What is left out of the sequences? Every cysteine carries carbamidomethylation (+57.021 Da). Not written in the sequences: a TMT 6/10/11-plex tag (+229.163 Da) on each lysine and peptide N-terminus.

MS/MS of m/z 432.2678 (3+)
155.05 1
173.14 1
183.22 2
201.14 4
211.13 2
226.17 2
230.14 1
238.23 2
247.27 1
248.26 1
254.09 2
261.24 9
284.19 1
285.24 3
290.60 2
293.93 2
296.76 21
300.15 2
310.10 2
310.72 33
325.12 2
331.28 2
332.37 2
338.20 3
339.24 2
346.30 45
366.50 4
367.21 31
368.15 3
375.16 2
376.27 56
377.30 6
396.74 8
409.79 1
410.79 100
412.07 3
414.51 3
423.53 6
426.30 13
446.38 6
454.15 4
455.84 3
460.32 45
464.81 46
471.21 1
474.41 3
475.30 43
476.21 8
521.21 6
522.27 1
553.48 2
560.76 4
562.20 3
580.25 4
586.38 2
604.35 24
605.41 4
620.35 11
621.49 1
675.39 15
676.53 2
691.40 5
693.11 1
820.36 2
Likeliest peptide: HPGVAEVK
Confidence: 0.99
Modified residues: only the fixed ones
Elemental formula: C53[13C]8H101N13[15N]2O15
Monoisotopic mass: 1293.7811 Da
Cleavages seen: 6 of 7
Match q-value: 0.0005
Precursor neutral mass: 1293.782 Da
Labelled peaks: b6^2 410.79, y1 376.27, y7^2 464.81, b7^2 460.32, b5^2 346.30, y2 475.30, b4^2 310.72, b1 367.21, y3 604.35, y4 675.39, precursor-H2O^3 426.30, b4 620.35, b3^2 261.24, y2 M+1 476.21, y1 M+1 377.30, b3 521.21, b5 691.40, y3 M+1 605.41, b1 M+1 368.15, y4^2 338.20, b6 820.36, y4 M+1 676.53, b4 M+1 621.49, b3 M+1 522.27

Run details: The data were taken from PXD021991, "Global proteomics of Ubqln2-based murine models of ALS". Organisms in this study: Homo sapiens and Mus musculus. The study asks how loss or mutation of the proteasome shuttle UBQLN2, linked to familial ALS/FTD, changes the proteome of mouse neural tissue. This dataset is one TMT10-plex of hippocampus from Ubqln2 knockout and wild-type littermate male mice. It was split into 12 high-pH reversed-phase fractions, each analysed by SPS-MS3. Recorded for this sample: material: hippocampus; tmt channels: Ubqln2 knockout and wild type littermates mixed; method: TMT10-plex SPS-MS3, Orbitrap Fusion; fraction: 4. The sample was digested using trypsin. Peptide fragmentation: CID. The fragment scans are low resolution (about ±0.5 m/z).